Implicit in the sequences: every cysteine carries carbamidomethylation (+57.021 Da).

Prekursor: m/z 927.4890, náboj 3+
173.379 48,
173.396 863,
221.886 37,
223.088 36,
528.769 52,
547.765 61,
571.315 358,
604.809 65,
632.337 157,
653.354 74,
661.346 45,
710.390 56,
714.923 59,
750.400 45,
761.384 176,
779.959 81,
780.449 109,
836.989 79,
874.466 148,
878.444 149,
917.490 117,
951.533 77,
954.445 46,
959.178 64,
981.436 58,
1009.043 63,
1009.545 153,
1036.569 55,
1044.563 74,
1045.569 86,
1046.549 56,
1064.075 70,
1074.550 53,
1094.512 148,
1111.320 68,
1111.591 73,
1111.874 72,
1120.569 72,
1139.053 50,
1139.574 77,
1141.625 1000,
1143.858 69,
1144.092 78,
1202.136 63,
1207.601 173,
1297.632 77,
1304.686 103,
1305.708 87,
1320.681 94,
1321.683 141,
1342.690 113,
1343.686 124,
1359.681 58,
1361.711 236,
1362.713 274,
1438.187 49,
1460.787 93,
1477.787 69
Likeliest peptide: FDFGVTGEQLLLVGYPGILEGSELAR
Conf.: fairly confident, 90%
Not ruled out: none
Mods: none; Formula: C128H198N30O39; Error: +0.7 ppm; Cleavages seen: 11 of 25; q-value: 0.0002; From protein: phosphoribosylaminoimidazolesuccinocarboxamide synthase (purC1, A0A0D8FWD6); Location: 201-226; Species: Ferrimicrobium acidiphilum; Measured neutral mass: 2779.445 Da; Order taken from the database: F1-Q9, G17-I18, G21-R26
Identified fragments:
1141.625  y11
571.315  y11^2+
1362.713  y13 13C
1361.711  y13
761.384  y7
1207.601  b11
632.337  y6
1094.512  b10
874.466  y8
1321.683  b12 13C
1343.686  y13-H2O
1304.686  y12
1320.681  b12
1460.787  y14
1045.569  y10 13C
1044.563  y10
981.436  b9

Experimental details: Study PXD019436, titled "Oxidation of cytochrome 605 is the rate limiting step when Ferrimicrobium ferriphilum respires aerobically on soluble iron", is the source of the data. Source species: Ferrimicrobium acidiphilum DSM 19497. Sample details: run type: fraction series; strain: DSM 19497; material: cells; fraction: basic reverse phase fraction 03. Proteins were cut into peptides with trypsin. Fragmentation: HCD; instrument: Orbitrap Fusion.